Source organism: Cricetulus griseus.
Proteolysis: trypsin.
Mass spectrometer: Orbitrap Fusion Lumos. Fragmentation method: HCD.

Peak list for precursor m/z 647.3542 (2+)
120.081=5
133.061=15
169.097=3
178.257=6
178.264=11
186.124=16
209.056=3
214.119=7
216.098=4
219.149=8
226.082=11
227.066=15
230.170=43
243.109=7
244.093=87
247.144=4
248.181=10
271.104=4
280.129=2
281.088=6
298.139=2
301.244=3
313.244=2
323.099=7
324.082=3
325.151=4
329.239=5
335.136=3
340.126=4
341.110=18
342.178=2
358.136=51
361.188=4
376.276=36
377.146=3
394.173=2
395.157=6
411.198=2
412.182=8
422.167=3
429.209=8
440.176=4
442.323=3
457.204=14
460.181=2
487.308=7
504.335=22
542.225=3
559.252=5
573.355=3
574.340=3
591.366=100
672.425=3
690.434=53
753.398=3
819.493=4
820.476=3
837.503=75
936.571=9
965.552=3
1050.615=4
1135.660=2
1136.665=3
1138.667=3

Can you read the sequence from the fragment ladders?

The precursor's neutral mass is 1292.694 Da, given m/z 647.3542 and charge 2+.

y series, read from the C-terminus, beginning at water plus a proton (19.018):
y1 376.276: +357.258 = K(+229.16)
y2 504.335: +128.059 = Q
y3 591.366: +87.031 = S
y4 690.434: +99.068 = V
y5 837.503: +147.069 = F
y6 936.571: +99.068 = V
y7 1050.615: +114.044 = N
How far from the last y ion to MH+? 243.09 = possibly D + Q, or E + N, or G + W

The b-ion series, read from the N-terminus, with a start of 1.007 (one proton):
b2 244.093: +243.086 = possibly D + Q, or E + N, or G + W
b3 358.136: +114.043 = N
b4 457.204: +99.068 = V

These singly charged ions give only part of the sequence: <243.086>NVFVSQK[TMT6plex].

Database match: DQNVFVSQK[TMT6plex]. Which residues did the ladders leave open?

Gap 243.086 -> DQ (243.086)
The whole peptide comes to 1292.693 Da, against 1292.694 measured.

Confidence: firm
Ion assignments:
120.08,immonium F
186.12,int. NV-CO
214.12,int. NV
216.10,a2
219.15,int. VF-CO
226.08,b2-H2O
227.07,b2-NH3
230.17,whole tag
243.11,int. QN
244.09,b2
247.14,int. VF
340.13,b3-H2O
341.11,b3-NH3
342.18,int. QNV
358.14,b3
361.19,int. NVF
376.28,y1
429.21,a4
440.18,b4-NH3
457.20,b4
487.31,y2-NH3
504.34,y2
573.36,y3-H2O
574.34,y3-NH3
591.37,y3
672.43,y4-H2O
690.43,y4
819.49,y5-H2O
820.48,y5-NH3
837.50,y5
936.57,y6
1050.62,y7